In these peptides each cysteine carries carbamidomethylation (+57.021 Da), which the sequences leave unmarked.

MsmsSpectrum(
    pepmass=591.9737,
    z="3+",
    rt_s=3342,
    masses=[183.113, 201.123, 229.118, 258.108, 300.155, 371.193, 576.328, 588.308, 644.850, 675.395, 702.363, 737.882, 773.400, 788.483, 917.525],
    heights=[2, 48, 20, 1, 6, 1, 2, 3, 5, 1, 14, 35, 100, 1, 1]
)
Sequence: DLAADIEEELVCRLK
Chance of being right: 99%
Elemental formula: C75H128N20O27S
Calculated mass: 1772.8979 Da
Matched intensity: 99%
Bond coverage: 9 of 14
Neutral mass: 1772.899 Da
Order not shown by the fragments: D1-L2, C12-K15
Peak assignments: 773.400 is y13^2+; 201.123 is a2; 737.882 is y12^2+; 229.118 is b2; 702.363 is y11^2+; 300.155 is b3; 644.850 is y10^2+; 588.308 is y9^2+; 576.328 is y4; 675.395 is y5; 258.108 is AAD internal; 371.193 is b4; 917.525 is y7; 788.483 is y6

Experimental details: Sample details: run type: standard. MS/MS fragmentation: HCD. Sample: chemically synthesised peptides.